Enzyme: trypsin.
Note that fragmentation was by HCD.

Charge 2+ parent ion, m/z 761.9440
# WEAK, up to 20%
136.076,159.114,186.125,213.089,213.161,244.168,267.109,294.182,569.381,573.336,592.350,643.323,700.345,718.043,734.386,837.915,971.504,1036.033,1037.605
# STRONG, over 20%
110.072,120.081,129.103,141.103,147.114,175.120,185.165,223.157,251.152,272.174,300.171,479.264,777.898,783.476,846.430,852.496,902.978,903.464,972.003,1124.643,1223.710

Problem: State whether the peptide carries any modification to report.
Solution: No, none.

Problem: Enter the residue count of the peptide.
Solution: Residues: 14.

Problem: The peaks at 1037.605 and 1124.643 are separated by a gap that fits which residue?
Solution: The residue matching the gap of 87.038 is serine (S), residue mass 87.032.

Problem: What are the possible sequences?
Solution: {"IWVSGKPADIAIPR": "99%"}

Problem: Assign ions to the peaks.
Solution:
175.120	y1
272.174	y2
300.171	b2
569.381	y5
852.496	y8
1037.605	y10
1124.643	y11
1223.710	y12

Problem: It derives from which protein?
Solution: Arginine--tRNA ligase, mitochondrial (MSR1, P38714), residues 604 to 617.

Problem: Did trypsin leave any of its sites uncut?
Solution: Zero.